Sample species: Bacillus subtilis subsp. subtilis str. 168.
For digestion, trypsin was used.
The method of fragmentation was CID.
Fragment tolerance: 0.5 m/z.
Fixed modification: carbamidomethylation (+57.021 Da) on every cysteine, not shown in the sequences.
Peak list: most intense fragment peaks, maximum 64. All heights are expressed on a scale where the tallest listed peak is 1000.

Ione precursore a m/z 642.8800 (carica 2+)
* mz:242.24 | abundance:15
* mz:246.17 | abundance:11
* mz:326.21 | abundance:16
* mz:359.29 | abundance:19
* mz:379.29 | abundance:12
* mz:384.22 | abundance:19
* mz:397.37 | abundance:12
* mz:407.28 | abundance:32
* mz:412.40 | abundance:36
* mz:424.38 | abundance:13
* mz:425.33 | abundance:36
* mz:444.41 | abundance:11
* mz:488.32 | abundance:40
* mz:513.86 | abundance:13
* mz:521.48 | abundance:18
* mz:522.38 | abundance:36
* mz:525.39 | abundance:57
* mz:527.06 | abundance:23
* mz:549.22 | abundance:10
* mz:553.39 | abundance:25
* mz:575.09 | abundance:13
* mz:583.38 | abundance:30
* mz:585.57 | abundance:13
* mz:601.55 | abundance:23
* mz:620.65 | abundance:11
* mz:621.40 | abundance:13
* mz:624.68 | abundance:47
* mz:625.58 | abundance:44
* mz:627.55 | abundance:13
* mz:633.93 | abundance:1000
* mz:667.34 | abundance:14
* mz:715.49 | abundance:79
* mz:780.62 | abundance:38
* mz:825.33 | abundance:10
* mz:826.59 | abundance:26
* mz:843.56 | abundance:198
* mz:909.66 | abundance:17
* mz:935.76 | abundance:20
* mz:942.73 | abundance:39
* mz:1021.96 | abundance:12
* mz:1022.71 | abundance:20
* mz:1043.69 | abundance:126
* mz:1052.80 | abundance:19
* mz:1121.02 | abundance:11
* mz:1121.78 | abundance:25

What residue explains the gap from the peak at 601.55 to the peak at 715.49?
Here the gap is 113.94, a match for asparagine (N) with its residue mass of 114.04.

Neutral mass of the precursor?
(m/z − 1.00728) × 2 = 1283.745 Da.

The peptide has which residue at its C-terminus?
Lysine, i.e. K.

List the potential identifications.
QITVQNLEIVK, 99%

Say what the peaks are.
y3	359.29
y4	488.32
y5	601.55
y6	715.49
y7	843.56
y8	942.73
y9	1043.69
y9++	522.38
y5-H2O	583.38
y7-NH3	826.59
b4-NH3	425.33
b5-NH3	553.39
b7-NH3	780.62
b10-NH3	1121.78
p-H2O++	633.93

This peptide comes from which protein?
Large ribosomal subunit protein uL3 (rplC, P42920), residues 168 to 178.

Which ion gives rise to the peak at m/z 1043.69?
Peak at m/z 1043.69, assigned y9: the last 9 residues (TVQNLEIVK), charge 1+.

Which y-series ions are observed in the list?
y3, y4, y5, y6, y7, y8 and y9.

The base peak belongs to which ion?
The m/z 633.93 peak is p-H2O++, meaning the whole peptide after loss of water.